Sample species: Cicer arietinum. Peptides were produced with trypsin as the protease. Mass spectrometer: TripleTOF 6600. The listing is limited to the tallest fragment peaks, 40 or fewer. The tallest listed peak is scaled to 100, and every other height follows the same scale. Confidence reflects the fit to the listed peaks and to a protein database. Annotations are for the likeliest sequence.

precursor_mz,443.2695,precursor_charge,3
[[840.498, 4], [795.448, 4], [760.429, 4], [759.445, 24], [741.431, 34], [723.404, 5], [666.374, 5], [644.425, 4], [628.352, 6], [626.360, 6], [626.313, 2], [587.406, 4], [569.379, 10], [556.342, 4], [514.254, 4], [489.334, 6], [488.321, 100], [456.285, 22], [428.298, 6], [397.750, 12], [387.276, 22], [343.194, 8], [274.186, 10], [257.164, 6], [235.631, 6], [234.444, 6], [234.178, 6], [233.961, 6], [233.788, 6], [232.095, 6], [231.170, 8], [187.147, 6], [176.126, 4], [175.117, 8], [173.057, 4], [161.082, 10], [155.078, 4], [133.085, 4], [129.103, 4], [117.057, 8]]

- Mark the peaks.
  175.117 (y1 +R), 274.186 (y2 +V), 387.276 (y3 +I), 488.321 (y4 +T), 644.425 (y6 +GV), 759.445 (y7 +D), 343.194 (b3 +KVD), 456.285 (b4 +L), 840.498 (b8), 257.164 (y2-NH3), 569.379 (y5-H2O), 741.431 (y7-H2O), 666.374 (b6-H2O), 723.404 (b7-H2O), 173.057 (internal DG)

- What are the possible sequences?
  KVDLLDGVTIVR (almost certain)

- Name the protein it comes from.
  60S ribosomal protein L9 (LOC101492999, A0A1S2YDG4), residues 127 to 138.

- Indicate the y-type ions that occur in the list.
  y1, y2, y3, y4, y6 and y7.

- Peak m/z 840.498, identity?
  Peak at m/z 840.498, assigned b8: the first 8 residues (KVDLLDGV), charge 1+.

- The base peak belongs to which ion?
  m/z 488.321: y4, the last 4 residues (TIVR), charge 1+.